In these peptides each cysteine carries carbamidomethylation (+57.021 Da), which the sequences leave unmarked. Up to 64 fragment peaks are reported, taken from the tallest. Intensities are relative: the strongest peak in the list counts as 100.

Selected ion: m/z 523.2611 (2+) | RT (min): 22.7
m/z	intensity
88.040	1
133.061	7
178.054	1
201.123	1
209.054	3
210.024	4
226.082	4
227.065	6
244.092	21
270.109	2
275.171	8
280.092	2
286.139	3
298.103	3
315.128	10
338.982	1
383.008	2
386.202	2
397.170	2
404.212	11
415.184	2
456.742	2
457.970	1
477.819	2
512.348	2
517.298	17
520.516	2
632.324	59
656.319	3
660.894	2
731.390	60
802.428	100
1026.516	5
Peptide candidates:
#1 DQAVDIEGAK (prob. 0.99)
Precursor error: -1.1 ppm
Backbone bonds with an ion: 6 of 9
Taxon: Clavibacter nebraskensis
Order not shown by the fragments: D1-Q2, G8-K10
Identified fragments:
- 88.040: a1
- 201.123: y2-NH3
- 226.082: b2-H2O
- 227.065: b2-NH3
- 244.092: b2
- 275.171: y3
- 286.139: internal-AVD
- 298.103: b3-NH3
- 315.128: b3
- 386.202: y4-H2O
- 397.170: b4-NH3
- 404.212: y4
- 415.184: internal-DIEG
- 456.742: y9-H2O++
- 517.298: y5
- 632.324: y6
- 731.390: y7
- 802.428: y8

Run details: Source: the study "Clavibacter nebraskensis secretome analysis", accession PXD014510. Sample organism: Clavibacter nebraskensis NCPPB 2581. Sample details: material: bacterial secretome; strain: DOAB232 (weakly aggressive); medium: tomato xylem sap (non-host). For digestion, trypsin was used. Acquired on Q Exactive.